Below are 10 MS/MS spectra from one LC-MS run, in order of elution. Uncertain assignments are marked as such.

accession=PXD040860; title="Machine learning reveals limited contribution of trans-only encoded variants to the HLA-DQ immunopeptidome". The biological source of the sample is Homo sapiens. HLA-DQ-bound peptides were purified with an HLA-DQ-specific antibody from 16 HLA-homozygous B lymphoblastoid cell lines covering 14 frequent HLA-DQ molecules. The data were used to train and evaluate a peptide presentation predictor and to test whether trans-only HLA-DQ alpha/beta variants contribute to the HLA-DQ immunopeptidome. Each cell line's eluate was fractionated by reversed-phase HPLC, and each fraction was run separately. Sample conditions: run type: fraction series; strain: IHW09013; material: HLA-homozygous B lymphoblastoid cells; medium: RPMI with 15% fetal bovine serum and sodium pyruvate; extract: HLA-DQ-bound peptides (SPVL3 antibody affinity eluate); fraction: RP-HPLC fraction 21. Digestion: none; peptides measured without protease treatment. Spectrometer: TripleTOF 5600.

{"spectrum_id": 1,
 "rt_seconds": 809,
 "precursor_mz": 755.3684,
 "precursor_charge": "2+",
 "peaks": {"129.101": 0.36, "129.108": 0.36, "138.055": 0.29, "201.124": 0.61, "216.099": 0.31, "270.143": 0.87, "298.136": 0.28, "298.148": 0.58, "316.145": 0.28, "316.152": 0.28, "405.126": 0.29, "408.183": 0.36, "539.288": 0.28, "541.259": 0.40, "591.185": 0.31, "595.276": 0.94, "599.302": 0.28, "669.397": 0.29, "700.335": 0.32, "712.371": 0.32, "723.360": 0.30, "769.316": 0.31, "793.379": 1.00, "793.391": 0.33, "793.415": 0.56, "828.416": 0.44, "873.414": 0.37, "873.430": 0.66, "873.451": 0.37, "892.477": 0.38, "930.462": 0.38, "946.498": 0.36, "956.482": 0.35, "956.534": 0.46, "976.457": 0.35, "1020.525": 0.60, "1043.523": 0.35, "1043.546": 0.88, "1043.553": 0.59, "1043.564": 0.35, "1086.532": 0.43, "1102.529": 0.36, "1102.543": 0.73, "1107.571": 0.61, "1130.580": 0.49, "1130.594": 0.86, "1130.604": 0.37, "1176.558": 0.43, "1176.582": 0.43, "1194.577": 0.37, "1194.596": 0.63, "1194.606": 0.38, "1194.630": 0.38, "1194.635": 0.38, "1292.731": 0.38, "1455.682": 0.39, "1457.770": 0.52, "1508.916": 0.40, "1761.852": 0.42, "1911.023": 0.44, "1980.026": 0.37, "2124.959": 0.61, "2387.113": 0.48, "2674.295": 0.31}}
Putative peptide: DSLSSQVRTQM(+15.99)EL (0.99)
Fragment annotation: 298.136: b(3)-H2O; 316.152: b(3); 408.183: y(3); 793.391: y(6); 873.451: b(8); 892.477: y(7); 956.482: b(9)-H2O; 956.534: y(8)-CH4SO; 1020.525: y(8); 1043.553: y(9)-CH4SO; 1102.543: b(10); 1107.571: y(9); 1130.594: y(10)-CH4SO; 1176.558: y(10)-H2O; 1194.577: y(10)

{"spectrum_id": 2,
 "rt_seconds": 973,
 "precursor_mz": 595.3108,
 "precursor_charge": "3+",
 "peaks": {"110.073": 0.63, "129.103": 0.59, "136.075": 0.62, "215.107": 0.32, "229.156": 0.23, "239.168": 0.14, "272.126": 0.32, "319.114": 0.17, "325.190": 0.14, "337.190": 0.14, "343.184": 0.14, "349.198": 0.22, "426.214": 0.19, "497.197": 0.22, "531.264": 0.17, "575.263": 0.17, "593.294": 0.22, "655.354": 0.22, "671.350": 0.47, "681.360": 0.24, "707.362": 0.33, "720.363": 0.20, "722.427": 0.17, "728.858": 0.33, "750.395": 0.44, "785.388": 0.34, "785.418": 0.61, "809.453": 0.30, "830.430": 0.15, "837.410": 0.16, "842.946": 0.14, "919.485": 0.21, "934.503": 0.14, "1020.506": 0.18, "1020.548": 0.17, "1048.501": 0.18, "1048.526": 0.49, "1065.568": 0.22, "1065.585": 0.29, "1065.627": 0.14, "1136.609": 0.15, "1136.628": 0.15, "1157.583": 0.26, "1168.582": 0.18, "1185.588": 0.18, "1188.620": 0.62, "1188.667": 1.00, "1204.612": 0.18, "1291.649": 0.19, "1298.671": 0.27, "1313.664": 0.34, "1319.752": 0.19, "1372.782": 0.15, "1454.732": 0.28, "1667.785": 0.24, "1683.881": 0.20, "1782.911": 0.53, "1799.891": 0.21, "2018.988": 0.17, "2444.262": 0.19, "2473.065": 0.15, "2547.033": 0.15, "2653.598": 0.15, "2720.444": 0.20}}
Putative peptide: VDGVNYASITRNQHIP (0.99)
Fragment annotation: 110.073: imm. H; 136.075: imm. Y; 215.107: b(2); 229.156: y(2); 272.126: b(3); 707.362: y(12) 2+; 785.418: y(14) 2+; 842.946: y(15) 2+; 919.485: b(9); 1020.506: b(10); 1048.526: y(9)-NH3; 1065.585: y(9); 1136.609: y(10); 1667.785: y(15)-NH3

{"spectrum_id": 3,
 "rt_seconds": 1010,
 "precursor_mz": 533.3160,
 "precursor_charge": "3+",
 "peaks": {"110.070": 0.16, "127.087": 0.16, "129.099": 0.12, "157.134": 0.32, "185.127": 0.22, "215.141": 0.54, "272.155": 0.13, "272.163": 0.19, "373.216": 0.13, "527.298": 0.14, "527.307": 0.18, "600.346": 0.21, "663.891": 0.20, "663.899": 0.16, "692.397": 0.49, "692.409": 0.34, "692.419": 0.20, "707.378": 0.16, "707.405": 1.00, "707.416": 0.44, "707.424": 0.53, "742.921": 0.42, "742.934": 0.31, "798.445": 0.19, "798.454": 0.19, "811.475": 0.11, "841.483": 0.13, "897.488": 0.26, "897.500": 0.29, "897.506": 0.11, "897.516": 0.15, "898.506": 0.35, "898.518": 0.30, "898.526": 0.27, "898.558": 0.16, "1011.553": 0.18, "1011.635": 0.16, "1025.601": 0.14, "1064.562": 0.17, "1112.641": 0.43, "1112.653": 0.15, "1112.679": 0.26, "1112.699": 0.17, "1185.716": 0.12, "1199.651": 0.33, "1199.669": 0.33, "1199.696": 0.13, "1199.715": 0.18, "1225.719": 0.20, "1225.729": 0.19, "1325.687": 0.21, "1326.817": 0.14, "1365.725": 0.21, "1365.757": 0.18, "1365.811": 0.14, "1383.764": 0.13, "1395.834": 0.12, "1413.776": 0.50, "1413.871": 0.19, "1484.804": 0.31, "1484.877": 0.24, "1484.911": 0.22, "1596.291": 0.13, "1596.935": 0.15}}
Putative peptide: LASTLSKVREQLGPV (0.99)
Fragment annotation: 157.134: a(2); 185.127: b(2); 215.141: y(2); 272.163: b(3); 373.216: b(4); 527.298: internal REQL; 527.307: precursor-H2O 3+; 663.891: b(12) 2+; 692.397: b(13) 2+; 707.405: y(13) 2+; 742.921: y(14) 2+; 798.445: y(7); 897.516: y(8); 1025.601: y(9); 1112.641: y(10); 1225.729: y(11); 1326.817: b(12); 1365.811: b(13)-H2O; 1383.764: b(13); 1395.834: y(13)-H2O; 1413.776: y(13); 1484.877: y(14)

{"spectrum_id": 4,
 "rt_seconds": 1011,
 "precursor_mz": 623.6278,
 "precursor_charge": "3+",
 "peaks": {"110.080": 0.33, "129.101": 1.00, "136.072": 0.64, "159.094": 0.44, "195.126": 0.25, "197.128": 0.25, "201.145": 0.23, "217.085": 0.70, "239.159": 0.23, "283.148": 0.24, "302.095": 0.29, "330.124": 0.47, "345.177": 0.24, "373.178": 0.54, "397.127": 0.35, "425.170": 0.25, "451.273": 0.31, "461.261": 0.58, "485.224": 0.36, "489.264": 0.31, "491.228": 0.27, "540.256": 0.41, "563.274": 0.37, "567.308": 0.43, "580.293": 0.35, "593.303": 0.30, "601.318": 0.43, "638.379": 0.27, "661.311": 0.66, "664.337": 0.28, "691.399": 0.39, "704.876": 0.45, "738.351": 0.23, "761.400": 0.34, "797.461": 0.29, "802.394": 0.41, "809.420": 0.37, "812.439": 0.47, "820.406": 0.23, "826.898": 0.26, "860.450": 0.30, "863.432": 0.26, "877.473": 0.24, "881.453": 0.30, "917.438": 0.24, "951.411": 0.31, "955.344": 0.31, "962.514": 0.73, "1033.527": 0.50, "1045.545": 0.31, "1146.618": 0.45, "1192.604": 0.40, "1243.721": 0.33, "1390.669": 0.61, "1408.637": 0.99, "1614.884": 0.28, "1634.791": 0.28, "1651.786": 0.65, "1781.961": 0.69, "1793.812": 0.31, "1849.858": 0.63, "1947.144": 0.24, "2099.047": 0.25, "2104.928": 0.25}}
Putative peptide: ESMLSEIKMEQAKTED (0.99)
Fragment annotation: 217.085: b(2); 330.124: b(3)-H2O; 540.256: y(9) 2+; 563.274: y(5); 661.311: y(11) 2+; 761.400: y(13) 2+; 826.898: y(14) 2+; 951.411: y(8); 1192.604: y(10); 1390.669: y(12)-H2O; 1408.637: y(12); 1634.791: y(14)-H2O

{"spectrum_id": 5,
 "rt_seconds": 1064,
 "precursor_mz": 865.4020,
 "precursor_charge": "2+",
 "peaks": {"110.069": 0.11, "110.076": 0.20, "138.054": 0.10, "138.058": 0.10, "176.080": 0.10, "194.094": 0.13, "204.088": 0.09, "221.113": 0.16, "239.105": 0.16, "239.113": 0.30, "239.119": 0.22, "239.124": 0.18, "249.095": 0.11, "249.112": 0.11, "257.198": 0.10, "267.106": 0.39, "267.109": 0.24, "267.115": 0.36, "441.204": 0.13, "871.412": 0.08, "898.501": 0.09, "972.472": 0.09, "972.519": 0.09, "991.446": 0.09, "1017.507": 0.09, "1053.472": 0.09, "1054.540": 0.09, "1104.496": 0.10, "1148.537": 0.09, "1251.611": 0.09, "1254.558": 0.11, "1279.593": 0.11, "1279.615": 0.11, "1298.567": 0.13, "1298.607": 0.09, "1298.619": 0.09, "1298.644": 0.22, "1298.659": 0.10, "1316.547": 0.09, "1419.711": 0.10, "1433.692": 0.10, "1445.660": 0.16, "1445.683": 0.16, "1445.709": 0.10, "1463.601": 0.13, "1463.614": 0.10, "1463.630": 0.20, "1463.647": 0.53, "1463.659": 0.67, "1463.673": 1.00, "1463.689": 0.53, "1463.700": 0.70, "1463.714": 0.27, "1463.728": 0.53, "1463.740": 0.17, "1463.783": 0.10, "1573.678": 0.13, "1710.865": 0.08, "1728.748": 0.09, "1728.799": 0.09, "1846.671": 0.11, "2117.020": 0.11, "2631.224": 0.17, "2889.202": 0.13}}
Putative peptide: HEPSGYSTVFRSTDF (0.90)
Fragment annotation: 110.069: imm. H; 239.113: a(2); 249.095: b(2)-H2O; 267.109: b(2); 871.412: y(7); 972.472: y(8); 1279.593: y(11); 1445.660: y(13)-H2O; 1463.673: y(13)

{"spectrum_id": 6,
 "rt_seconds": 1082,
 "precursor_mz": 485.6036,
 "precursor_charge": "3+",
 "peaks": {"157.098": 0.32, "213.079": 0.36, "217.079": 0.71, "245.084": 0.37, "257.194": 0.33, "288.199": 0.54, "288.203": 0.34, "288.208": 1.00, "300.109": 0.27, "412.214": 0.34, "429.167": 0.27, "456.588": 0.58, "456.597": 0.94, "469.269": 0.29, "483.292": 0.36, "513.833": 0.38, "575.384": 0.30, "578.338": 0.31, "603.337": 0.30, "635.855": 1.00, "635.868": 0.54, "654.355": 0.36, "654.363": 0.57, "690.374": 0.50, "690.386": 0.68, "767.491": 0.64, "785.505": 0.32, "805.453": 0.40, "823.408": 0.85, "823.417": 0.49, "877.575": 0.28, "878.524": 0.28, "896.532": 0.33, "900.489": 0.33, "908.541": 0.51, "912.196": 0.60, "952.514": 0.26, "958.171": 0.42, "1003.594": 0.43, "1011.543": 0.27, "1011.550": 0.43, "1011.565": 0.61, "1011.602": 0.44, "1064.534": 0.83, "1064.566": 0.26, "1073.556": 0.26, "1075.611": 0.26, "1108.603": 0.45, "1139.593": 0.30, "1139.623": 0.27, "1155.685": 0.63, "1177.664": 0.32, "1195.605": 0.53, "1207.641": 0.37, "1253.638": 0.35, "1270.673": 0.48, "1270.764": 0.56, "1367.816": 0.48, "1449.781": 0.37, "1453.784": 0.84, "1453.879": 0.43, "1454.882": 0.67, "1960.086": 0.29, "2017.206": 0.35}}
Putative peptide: SPDEGALVRAAKQL (0.90)
Fragment annotation: 157.098: a(2); 300.109: b(3); 429.167: b(4); 456.588: y(13) 3+; 513.833: y(10) 2+; 578.338: y(11) 2+; 635.855: y(12) 2+; 785.505: y(7); 1155.685: y(11); 1177.664: b(12)-H2O; 1195.605: b(12); 1253.638: y(12)-NH3; 1270.673: y(12); 1367.816: y(13)

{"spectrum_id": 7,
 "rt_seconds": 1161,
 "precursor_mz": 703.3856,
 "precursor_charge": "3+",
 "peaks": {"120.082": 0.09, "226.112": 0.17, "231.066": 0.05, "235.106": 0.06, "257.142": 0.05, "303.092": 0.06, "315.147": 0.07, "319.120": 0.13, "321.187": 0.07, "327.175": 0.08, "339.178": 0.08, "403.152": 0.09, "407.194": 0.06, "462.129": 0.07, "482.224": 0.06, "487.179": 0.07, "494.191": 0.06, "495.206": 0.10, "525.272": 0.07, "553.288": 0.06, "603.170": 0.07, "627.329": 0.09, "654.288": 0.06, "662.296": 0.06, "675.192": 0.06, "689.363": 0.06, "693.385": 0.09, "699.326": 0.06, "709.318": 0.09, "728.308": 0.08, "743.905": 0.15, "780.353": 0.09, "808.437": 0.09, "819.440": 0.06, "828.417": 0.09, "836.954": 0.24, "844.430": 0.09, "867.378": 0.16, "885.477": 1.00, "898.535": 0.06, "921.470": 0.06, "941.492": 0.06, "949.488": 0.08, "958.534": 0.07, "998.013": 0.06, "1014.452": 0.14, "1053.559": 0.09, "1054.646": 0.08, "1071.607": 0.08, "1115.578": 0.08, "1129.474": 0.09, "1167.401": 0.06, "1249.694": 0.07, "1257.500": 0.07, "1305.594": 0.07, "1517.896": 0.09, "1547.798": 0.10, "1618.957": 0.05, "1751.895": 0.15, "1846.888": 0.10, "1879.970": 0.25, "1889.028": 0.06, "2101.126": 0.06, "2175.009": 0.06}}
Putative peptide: LPQPGETSNLIIMRGARASP (0.90)
Fragment annotation: 321.187: b(3)-H2O; 693.385: y(13) 2+; 743.905: y(14) 2+; 808.437: y(15) 2+; 828.417: y(8)-NH3; 836.954: y(16) 2+; 885.477: y(17) 2+; 941.492: y(9)-NH3; 949.488: y(18) 2+; 958.534: y(9); 998.013: y(19) 2+; 1053.559: y(10)-H2O; 1071.607: y(10); 1751.895: y(17)-H2O; 1879.970: y(18)-H2O; 1889.028: b(18)-NH3

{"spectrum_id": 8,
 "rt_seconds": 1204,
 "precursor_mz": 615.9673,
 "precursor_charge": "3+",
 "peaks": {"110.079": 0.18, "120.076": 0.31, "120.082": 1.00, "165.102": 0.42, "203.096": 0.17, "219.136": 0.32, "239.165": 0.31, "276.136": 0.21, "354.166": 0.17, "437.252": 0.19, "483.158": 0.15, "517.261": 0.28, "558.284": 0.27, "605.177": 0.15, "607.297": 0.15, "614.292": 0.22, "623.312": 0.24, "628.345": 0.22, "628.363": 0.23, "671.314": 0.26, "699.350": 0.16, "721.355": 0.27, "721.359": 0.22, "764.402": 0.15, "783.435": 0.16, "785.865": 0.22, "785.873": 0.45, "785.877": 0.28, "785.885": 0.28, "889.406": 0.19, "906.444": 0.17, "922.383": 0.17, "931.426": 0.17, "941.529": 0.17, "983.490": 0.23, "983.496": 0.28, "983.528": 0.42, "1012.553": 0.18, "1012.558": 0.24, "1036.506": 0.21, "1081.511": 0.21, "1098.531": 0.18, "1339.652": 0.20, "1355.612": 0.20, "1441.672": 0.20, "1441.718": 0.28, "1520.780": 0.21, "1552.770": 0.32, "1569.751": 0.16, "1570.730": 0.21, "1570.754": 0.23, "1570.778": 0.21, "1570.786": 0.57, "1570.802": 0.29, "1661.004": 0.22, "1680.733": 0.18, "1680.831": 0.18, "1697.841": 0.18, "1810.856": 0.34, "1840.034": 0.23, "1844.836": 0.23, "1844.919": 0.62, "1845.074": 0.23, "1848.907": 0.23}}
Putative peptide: KM(+15.99)EEYSDLLKSTEAW (0.55); anything else (0.45)
Fragment annotation: 203.096: b(3) 2+; 276.136: b(2); 721.355: y(6); 785.865: b(13) 2+; 1441.672: b(12); 1570.730: b(13)

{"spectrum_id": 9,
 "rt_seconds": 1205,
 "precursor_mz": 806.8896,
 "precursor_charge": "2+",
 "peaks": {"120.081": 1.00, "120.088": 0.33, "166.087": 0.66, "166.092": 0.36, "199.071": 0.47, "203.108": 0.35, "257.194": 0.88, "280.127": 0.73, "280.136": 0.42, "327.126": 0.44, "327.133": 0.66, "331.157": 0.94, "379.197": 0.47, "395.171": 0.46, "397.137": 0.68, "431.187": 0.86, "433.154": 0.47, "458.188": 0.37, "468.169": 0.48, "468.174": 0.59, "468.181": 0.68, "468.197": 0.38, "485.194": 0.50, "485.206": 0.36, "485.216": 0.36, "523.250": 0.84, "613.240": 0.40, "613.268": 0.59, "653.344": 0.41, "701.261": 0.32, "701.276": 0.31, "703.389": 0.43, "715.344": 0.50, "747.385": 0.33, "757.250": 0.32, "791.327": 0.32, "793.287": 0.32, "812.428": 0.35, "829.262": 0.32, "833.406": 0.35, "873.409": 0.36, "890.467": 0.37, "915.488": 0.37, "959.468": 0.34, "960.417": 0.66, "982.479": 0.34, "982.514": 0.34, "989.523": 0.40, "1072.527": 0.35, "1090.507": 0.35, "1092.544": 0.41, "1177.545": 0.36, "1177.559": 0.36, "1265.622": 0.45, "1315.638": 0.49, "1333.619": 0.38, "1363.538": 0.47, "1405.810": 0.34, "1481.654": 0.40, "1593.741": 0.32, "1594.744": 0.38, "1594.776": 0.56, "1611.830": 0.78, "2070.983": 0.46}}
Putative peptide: QSESAQSKMLSGVGGF (0.90)
Fragment annotation: 120.081: imm. F; 166.087: y(1); 199.071: b(2)-NH3; 280.127: y(3); 327.133: b(3)-H2O; 379.197: y(4); 485.194: b(5)-H2O; 523.250: y(6); 613.268: b(6)-H2O; 701.276: b(7)-NH3; 715.344: b(15)-H2O 2+; 960.417: b(9)-NH3; 982.514: y(10); 1072.527: b(10)-H2O; 1090.507: b(10); 1092.544: y(11)-H2O; 1177.545: b(11); 1315.638: b(13)-H2O; 1333.619: b(13)

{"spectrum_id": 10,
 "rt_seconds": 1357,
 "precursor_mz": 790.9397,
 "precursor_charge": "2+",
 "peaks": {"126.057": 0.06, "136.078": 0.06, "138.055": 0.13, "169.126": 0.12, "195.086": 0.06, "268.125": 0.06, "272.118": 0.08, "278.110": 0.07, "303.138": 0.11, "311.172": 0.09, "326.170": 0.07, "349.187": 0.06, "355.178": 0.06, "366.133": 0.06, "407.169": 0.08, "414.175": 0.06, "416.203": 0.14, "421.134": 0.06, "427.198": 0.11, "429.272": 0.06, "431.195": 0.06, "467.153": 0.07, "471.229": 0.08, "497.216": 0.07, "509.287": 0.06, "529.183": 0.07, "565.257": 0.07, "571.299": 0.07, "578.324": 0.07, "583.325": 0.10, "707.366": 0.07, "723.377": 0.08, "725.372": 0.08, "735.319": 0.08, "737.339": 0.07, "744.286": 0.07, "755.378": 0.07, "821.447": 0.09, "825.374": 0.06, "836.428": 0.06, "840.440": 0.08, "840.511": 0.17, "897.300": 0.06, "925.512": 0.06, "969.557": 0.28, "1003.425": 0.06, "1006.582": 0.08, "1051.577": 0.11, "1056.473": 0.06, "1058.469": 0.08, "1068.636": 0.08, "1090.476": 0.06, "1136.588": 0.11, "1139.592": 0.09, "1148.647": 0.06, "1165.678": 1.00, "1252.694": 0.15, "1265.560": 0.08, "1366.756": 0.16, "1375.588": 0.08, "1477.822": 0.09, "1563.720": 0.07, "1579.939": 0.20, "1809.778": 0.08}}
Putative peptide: LTNSPVELREPNVL (0.99)
Fragment annotation: 311.172: b(3)-H2O; 326.170: internal PVE; 416.203: b(4); 571.299: y(5); 583.325: y(10) 2+; 723.377: b(7)-H2O; 725.372: b(13) 2+; 836.428: b(8)-H2O; 840.511: y(7); 969.557: y(8); 1051.577: y(9)-NH3; 1068.636: y(9); 1139.592: b(10); 1148.647: y(10)-NH3; 1165.678: y(10); 1252.694: y(11); 1366.756: y(12)